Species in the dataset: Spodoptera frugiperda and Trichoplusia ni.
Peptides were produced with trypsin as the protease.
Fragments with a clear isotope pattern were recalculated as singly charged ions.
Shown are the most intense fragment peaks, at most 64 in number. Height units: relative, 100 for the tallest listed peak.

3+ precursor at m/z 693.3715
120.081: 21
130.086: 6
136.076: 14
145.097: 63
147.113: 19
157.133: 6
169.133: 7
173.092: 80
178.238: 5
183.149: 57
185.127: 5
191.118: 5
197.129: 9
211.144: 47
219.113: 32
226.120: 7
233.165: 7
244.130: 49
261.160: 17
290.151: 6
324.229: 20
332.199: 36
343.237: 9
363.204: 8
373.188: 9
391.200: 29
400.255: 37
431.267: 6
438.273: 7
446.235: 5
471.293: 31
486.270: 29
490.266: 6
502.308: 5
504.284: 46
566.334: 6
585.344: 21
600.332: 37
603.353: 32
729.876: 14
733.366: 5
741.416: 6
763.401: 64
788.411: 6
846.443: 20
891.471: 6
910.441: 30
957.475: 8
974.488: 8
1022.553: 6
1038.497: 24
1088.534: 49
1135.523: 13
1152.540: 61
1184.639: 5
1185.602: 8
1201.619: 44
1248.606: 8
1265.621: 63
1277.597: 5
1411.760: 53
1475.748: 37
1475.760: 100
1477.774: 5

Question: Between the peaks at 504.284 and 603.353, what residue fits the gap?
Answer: Observed 99.069, residue mass 99.068, matched to valine (V).

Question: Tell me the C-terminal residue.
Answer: K, lysine.

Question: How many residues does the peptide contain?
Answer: Number of residues: 19.

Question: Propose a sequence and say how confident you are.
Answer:
1) TAAFLVPILNQM(+15.99)YEAGPVK 0.99

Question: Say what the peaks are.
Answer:
  120.081 immonium F
  130.086 y1-NH3
  136.076 immonium Y
  145.097 a2
  147.113 y1
  169.133 internal VP-CO
  173.092 b2
  183.149 internal PI-CO
  191.118 internal AF-CO
  197.129 internal VP
  211.144 internal PI
  219.113 internal AF
  226.120 b3-H2O
  233.165 internal FL-CO
  244.130 b3
  261.160 internal FL
  290.151 internal AAF
  324.229 internal PIL
  332.199 internal AFL
  343.237 y3
  363.204 a4
  373.188 b4-H2O
  391.200 b4
  400.255 y4
  431.267 internal AFLV
  438.273 internal PILN
  471.293 y5
  486.270 b5-H2O
  504.284 b5
  566.334 internal PILNQ
  585.344 b6-H2O
  600.332 y6
  603.353 b6
  729.876 y13-NH3²⁺
  763.401 y7
  846.443 y8-CH4SO
  910.441 y8
  1038.497 y9
  1088.534 y10-CH4SO
  1135.523 y10-NH3
  1152.540 y10
  1201.619 y11-CH4SO
  1248.606 y11-NH3
  1265.621 y11
  1411.760 y13-CH4SO
  1475.760 y13

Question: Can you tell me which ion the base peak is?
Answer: It is y13 at m/z 1475.760: the last 13 residues (PILNQMYEAGPVK), charge 1+.